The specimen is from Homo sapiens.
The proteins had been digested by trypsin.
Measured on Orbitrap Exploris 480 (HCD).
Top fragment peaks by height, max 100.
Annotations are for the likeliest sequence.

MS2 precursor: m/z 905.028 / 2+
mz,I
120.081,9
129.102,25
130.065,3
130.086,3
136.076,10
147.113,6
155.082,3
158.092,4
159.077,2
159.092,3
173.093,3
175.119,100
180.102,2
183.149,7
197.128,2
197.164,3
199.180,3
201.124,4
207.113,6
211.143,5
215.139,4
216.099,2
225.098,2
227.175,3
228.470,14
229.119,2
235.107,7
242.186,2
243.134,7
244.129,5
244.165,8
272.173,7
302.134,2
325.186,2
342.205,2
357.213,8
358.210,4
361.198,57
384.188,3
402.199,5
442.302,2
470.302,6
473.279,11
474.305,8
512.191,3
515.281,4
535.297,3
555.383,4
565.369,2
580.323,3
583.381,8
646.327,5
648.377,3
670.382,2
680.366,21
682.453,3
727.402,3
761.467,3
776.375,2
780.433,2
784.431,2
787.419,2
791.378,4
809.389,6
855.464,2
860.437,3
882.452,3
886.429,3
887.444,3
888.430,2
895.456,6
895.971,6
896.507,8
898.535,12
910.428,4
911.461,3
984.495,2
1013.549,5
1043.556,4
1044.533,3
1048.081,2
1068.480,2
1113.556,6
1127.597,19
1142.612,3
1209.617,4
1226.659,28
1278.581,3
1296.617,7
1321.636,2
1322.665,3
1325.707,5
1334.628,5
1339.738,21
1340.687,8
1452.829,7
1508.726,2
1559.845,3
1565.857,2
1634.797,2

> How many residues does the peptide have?
The peptide is 15 residues long.

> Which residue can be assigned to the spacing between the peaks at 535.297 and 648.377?
A difference of 113.080 is observed; it matches leucine or isoleucine (L/I), residue mass 113.084.

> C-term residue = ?
R, that is, arginine.

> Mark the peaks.
175.12 = y1, 535.30 = y4, 648.38 = y5, 761.47 = y6, 898.54 = y7, 1013.55 = y8, 1127.60 = y9, 1226.66 = y10, 1339.74 = y11, 670.38 = y11^2+, 1452.83 = y12, 244.13 = b2, 357.21 = b3, 470.30 = b4, 583.38 = b5, 682.45 = b6, 158.09 = y1-NH3, 1209.62 = y10-NH3, 565.37 = b5-H2O, 442.30 = a4, 555.38 = a5, 896.51 = precursor-NH3^2+, 342.21 = int(DIL), 120.08 = imm(F)

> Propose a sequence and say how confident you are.
KDILLVNDHLLNFVR (90%)
Likely also present: ELIKVLEEANQAINPK, charge 2, m/z 905.01; its peaks: 147.11 = y1, 243.13 = b2, 244.17 = y2, 358.21 = y3, 784.43 = y7, 855.46 = y8, 1113.56 = y10, 1325.71 = y12, 1565.86 = b14